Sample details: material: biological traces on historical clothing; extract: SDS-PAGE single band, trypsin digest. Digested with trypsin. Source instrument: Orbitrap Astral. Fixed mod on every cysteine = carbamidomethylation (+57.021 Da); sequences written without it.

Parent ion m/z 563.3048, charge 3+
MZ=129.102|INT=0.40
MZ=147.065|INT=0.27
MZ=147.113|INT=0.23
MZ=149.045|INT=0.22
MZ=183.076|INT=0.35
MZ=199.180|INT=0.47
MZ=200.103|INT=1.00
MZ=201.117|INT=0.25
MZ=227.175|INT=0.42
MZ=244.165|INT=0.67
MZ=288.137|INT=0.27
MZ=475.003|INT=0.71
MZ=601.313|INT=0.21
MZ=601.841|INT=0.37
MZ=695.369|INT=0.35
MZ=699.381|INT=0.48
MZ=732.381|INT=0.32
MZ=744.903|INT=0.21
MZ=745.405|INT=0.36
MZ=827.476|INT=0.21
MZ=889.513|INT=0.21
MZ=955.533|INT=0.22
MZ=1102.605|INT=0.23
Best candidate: AQVGMVFQKPNPFPK
Est. probability: 0.99
Not ruled out: n/a
Calculated mass: 1686.8916 Da
Mass error: +0.6 ppm
Bonds covered: 8 of 14
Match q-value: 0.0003
Precursor neutral mass: 1686.893 Da
Fragment matches: 200.10 = b2 | 244.17 = y2 | 699.38 = y6 | 129.10 = y1-H2O | 745.41 = y13(2+) isotope | 183.08 = b2-NH3 | 695.37 = y12(2+) | 288.14 = internal VGM | 1102.61 = y9 | 147.11 = y1 | 955.53 = y8 | 827.48 = y7 | 744.90 = y13(2+)